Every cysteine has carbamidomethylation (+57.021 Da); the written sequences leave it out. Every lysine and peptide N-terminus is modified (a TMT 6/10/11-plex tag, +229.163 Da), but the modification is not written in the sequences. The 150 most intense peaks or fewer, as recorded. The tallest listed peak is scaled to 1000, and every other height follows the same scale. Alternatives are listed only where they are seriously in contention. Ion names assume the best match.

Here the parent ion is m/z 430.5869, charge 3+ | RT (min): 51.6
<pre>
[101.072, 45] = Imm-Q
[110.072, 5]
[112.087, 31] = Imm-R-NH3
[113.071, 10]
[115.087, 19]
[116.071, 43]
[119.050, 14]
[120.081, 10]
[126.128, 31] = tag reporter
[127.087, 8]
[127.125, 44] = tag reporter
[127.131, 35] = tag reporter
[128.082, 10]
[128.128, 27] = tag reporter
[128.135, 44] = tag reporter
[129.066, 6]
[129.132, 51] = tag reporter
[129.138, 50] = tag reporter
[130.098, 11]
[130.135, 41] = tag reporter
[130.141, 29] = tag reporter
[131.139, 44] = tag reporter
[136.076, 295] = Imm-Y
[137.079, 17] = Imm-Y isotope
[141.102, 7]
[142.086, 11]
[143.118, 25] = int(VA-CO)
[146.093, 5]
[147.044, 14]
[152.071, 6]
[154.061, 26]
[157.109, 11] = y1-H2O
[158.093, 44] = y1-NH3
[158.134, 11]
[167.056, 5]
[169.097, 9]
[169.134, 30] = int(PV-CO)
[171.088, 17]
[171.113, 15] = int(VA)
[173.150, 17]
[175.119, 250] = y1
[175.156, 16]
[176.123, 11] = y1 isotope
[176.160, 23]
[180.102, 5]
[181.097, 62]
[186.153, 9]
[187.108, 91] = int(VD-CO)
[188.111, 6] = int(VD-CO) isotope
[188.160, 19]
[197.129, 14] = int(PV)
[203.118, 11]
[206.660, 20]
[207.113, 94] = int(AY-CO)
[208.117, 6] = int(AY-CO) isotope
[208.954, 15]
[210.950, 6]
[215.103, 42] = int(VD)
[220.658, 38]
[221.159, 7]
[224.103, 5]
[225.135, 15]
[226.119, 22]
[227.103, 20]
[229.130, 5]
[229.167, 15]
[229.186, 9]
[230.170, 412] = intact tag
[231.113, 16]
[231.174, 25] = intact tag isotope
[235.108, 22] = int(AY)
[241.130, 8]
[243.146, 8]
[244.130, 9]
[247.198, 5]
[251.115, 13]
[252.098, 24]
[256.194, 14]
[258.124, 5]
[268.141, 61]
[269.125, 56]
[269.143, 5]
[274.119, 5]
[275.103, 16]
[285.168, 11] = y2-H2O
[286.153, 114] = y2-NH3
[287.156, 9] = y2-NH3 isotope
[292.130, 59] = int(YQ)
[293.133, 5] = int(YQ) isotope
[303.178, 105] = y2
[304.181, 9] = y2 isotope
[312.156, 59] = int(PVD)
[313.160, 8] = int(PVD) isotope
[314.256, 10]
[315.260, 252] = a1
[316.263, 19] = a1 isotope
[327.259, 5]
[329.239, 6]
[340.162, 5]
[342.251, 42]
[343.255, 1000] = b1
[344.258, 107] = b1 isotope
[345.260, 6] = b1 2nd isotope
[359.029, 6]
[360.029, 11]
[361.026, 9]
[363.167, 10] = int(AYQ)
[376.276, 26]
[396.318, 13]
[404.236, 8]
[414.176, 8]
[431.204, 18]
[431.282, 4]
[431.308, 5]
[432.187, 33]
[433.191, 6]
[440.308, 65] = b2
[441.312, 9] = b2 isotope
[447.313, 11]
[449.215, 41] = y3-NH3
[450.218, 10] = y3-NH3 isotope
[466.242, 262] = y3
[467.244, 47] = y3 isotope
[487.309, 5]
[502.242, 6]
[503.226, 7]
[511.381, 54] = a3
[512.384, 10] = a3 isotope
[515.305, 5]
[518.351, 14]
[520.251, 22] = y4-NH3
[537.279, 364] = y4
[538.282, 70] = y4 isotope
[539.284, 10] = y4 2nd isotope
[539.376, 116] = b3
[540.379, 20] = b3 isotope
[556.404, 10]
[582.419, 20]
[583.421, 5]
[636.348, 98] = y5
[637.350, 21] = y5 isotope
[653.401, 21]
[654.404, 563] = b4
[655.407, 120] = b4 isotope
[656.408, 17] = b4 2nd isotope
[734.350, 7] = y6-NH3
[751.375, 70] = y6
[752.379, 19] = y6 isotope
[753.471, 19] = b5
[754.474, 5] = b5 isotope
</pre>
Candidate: LPVDVAYQR
Confidence in the match: almost certain, 99%
Lower-ranked matches: none
PTMs: only the fixed ones | Formula: C56[13C]4H97N14[15N]O16 | Error: +3.6 ppm | Cleavages seen: 8 of 8 | From protein: Plectin (Plec, Q9QXS1) | Residues: 3627-3635 | Organism: Mus musculus | Precursor neutral mass: 1288.739 Da | Residues the ladder does not order: none

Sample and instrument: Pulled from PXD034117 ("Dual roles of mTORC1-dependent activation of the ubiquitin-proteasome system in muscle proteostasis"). The sample was obtained from Mus musculus. Experimental condition: material: skeletal muscle. enzyme=trypsin. Which instrument? Q Exactive HF.